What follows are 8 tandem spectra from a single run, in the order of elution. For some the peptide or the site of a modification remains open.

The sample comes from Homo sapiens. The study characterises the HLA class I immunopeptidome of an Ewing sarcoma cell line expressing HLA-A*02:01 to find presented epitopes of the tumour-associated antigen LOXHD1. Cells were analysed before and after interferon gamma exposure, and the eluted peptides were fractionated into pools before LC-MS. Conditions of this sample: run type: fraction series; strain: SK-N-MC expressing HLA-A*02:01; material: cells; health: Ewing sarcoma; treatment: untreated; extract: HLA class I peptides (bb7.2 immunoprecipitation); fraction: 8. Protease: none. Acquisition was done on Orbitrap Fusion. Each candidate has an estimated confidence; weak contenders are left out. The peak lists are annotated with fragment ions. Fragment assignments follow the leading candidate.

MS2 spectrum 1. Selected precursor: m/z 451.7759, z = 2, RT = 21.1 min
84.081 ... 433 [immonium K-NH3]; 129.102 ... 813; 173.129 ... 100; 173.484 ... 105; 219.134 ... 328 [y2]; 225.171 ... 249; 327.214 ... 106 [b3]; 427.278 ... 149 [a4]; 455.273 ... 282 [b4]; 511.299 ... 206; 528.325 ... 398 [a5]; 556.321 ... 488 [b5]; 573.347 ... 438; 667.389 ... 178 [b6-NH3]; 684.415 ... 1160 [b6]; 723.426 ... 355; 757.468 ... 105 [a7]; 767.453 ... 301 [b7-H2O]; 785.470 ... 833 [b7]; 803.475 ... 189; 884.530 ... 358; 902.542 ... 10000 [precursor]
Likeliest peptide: RIGQTKTV (confidence 0.95)
Formula: C38H71N13O12
Monoisotopic mass: 901.5345 Da
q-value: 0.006
Taxon: Homo sapiens
Measured neutral mass: 901.537 Da
Order not fixed by the main ion series: R1-G3

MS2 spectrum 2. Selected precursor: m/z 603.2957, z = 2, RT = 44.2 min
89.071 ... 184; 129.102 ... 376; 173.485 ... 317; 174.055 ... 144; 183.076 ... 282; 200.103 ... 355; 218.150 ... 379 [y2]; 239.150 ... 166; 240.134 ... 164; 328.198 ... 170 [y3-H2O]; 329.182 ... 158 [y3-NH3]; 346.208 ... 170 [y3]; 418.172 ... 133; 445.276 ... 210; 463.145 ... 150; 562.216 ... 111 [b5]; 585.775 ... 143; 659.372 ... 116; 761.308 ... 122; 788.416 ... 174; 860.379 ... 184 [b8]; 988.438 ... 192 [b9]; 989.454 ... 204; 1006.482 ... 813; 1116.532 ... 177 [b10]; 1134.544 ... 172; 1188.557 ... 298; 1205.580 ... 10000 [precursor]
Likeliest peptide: SMEVDVQAQKA (confidence 0.90)
Formula: C49H84N14O19S
Monoisotopic mass: 1204.5758 Da
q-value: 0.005
Taxon: Homo sapiens
Measured neutral mass: 1204.577 Da
Order not fixed by the main ion series: S1-D5, V6-A8

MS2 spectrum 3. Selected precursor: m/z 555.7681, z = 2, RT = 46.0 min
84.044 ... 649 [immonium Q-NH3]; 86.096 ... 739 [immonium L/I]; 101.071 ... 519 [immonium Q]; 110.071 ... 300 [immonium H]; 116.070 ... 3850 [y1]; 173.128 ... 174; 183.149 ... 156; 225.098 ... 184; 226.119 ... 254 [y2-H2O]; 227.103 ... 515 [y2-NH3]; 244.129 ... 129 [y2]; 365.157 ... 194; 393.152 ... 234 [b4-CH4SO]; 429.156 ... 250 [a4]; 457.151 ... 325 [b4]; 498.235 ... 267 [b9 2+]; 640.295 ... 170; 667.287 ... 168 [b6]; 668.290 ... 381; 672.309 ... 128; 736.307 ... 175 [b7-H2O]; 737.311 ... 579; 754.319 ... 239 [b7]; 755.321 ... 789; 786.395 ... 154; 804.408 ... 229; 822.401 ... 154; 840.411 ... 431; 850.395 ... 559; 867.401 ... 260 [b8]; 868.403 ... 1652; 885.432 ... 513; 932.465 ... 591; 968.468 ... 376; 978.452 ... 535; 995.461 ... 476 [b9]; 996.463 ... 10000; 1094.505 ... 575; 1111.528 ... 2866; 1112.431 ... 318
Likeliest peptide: GM[Oxidation]DHPISLQP (confidence 0.90)
Formula: C47H75N13O16S
Monoisotopic mass: 1109.5175 Da
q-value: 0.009
Taxon: Homo sapiens
Measured neutral mass: 1109.522 Da
Order not fixed by the main ion series: G1-H4, P5-I6

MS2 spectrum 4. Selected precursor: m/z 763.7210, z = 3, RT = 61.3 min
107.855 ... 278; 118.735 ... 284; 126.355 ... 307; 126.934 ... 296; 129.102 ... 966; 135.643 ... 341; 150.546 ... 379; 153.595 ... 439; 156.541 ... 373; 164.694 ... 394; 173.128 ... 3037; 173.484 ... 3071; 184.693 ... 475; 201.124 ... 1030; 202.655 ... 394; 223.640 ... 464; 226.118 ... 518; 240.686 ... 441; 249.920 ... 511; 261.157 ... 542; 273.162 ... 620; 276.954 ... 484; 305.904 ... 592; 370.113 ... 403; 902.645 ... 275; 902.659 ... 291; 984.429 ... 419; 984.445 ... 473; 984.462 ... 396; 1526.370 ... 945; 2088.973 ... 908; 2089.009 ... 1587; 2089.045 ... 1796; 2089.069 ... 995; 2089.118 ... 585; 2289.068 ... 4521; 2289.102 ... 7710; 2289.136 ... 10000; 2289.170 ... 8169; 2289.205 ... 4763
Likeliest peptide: not identified
Measured neutral mass: 2288.141 Da

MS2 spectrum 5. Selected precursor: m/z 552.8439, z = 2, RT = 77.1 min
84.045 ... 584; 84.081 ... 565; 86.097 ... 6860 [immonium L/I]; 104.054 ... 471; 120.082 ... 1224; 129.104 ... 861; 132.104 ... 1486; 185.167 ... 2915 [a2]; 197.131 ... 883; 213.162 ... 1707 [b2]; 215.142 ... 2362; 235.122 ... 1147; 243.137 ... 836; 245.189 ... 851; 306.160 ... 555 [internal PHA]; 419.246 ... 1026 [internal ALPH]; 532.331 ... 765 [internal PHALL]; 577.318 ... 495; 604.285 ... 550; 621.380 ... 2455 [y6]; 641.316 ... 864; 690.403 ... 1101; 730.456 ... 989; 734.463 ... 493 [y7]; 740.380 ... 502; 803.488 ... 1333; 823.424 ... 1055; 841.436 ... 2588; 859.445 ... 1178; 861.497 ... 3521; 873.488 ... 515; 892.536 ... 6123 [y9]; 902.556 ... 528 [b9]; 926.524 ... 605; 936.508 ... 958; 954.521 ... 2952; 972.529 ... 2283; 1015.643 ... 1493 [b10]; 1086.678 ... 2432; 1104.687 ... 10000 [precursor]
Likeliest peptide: VLSALPHALLA (confidence 0.95)
Formula: C52H89N13O13
Monoisotopic mass: 1103.6703 Da
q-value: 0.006
Taxon: Homo sapiens
Measured neutral mass: 1103.673 Da
Order not fixed by the main ion series: V1-L2, S3-A4, P6-L9

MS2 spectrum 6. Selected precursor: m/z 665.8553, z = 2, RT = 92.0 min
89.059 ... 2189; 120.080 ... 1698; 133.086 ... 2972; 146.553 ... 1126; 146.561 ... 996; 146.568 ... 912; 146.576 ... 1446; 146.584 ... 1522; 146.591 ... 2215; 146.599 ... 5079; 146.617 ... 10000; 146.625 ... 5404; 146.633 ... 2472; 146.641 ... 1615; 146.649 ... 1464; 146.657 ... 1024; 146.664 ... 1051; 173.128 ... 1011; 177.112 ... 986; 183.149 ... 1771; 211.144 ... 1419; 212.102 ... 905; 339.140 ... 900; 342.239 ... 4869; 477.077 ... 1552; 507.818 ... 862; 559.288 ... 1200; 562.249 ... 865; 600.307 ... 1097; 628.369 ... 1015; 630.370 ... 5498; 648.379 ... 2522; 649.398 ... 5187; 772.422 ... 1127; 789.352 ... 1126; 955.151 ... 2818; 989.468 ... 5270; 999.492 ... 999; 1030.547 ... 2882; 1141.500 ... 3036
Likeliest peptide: unidentified
Measured neutral mass: 1329.696 Da

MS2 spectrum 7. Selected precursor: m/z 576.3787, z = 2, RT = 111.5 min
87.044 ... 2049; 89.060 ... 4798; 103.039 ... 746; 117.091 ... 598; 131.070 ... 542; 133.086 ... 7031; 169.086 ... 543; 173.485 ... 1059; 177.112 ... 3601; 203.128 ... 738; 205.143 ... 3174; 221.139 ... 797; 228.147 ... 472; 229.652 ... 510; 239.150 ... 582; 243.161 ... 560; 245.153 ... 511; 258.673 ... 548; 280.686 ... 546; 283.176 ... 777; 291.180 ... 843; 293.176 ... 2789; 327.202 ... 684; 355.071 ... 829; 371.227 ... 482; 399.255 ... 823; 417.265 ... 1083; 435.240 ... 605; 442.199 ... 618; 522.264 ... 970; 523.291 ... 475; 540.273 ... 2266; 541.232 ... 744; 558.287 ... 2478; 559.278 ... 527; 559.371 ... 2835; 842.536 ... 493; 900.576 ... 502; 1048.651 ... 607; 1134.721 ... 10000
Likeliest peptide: not identified
Measured neutral mass: 1150.743 Da

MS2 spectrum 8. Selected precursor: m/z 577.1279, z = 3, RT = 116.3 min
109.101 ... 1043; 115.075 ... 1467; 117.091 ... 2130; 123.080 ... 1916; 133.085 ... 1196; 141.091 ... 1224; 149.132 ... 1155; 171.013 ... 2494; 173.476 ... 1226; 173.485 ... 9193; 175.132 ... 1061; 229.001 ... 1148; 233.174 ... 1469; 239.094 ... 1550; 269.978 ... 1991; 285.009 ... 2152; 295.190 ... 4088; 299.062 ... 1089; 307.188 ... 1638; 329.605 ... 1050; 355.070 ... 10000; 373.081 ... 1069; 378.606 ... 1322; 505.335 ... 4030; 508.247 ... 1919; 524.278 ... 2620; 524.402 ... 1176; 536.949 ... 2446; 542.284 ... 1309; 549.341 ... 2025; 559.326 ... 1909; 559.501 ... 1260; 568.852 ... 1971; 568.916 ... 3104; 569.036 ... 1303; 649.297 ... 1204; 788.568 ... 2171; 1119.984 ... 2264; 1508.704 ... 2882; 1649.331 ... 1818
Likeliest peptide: no confident match
Measured neutral mass: 1728.362 Da